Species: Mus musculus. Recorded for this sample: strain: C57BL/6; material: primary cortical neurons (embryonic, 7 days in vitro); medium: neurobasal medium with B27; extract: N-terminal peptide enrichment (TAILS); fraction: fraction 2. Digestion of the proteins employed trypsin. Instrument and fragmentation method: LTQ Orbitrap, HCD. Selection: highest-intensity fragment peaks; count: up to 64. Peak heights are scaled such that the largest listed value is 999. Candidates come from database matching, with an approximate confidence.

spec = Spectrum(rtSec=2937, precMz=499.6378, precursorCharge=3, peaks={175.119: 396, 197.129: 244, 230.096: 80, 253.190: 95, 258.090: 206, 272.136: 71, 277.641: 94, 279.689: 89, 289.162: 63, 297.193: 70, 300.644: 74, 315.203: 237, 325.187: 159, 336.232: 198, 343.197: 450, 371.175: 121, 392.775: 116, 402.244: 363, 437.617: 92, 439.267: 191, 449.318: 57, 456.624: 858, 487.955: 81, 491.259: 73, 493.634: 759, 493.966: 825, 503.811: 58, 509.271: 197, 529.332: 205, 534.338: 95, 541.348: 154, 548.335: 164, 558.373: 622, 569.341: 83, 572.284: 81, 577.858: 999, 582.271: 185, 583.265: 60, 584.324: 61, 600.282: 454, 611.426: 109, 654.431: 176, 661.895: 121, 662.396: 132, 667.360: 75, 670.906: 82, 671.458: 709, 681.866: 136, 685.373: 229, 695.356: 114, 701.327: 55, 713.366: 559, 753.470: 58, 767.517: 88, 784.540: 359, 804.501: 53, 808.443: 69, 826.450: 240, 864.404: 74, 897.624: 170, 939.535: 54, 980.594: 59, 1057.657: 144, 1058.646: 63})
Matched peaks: y(1) 175.119, y(2) 289.162, y(3) 402.244, y(4) 558.373, y(4)++ 279.689, y(5) 671.458, y(5)++ 336.232, y(6) 784.540, y(6)++ 392.775, y(7) 897.624, y(7)++ 449.318, y(8) 1057.657, y(8)++ 529.332, y(9)++ 577.858, y(10)+++ 437.617, y(11)+++ 456.624, b(3) 343.197, b(5) 600.282, b(5)++ 300.644, b(6) 713.366, b(7) 826.450, b(8) 939.535, b(9)++ 548.335, b(11)++ 661.895, y(2)-NH3 272.136, y(4)-NH3 541.348, y(5)-NH3 654.431, y(6)-NH3 767.517, y(9)-NH3++ 569.341, b(3)-H2O 325.187, b(5)-H2O 582.271, b(6)-H2O 695.356, b(7)-H2O 808.443, a(3) 315.203, a(5) 572.284, a(6) 685.373, precursor-H2O+++ 493.634, precursor-NH3+++ 493.966, internal PC[Carbamidomethyl]-CO 230.096, internal PC[Carbamidomethyl] 258.090, internal PC[Carbamidomethyl]I 371.175, internal PC[Carbamidomethyl]IIIK[Dimethyl] 753.470, b(11)++ iso1 662.396
Putative peptide: EGK[Dimethyl]PC[Carbamidomethyl]IIIK[Dimethyl]LNR 85%
Modified residues: dimethylation on K3, carbamidomethylation on C5 and dimethylation on K9; Molecular formula: C67H121N19O17S; Calculated monoisotopic mass: 1495.8909 Da; Mass error: +0.5 ppm; From protein: Sodium/potassium-transporting ATPase subunit beta-1 (Atp1b1, P14094); Protein's organism: Mus musculus; Order not shown by the fragments: none